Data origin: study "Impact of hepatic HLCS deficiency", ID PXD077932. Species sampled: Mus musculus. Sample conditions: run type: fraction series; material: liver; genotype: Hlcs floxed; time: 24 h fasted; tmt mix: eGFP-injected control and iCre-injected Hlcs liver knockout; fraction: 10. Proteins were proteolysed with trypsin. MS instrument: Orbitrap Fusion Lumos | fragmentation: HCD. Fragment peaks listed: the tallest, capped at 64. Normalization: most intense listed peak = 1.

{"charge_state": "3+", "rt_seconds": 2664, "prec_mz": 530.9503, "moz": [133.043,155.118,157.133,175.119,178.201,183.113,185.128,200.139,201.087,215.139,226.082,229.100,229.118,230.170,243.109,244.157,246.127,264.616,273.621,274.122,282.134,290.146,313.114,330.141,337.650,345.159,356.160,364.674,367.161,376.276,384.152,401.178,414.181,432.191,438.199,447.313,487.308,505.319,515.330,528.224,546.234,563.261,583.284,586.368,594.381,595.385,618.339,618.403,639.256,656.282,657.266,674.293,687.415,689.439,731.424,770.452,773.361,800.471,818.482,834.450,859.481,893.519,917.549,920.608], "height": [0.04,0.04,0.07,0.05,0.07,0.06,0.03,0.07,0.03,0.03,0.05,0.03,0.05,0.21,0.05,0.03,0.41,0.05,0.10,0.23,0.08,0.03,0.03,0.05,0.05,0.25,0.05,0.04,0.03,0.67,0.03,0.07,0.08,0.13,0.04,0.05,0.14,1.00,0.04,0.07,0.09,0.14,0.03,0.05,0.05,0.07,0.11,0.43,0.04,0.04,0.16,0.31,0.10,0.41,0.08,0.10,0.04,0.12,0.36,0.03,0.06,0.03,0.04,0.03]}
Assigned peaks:
133.04: a1
157.13: internal IA-28
185.13: internal IA
201.09: internal EA
229.12: internal VE
230.17: intact tag
243.11: internal NQ
244.16: y2-18^2
246.13: a2
274.12: b2
330.14: internal SNQ
345.16: b3
376.28: y1
401.18: internal ASNQ
414.18: b4-18
432.19: b4
487.31: y2-18
505.32: y2
528.22: b5-18
546.23: b5
618.40: y3
656.28: b6-18
657.27: b6-17
674.29: b6
689.44: y4
773.36: b7
800.47: y5-18
818.48: y5
917.55: y6
Possible peptides: {"C[+57.0215]IASNQVEALEK[+229.1629]": "99%"}
Mods: carbamidomethylation on C1 and a TMT 6/10/11-plex tag on K12
Formula: C64[13C]4H116N17[15N]O23S
Mass error: +0.3 ppm
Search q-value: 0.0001
Organism: Mus musculus
Measured neutral mass: 1589.829 Da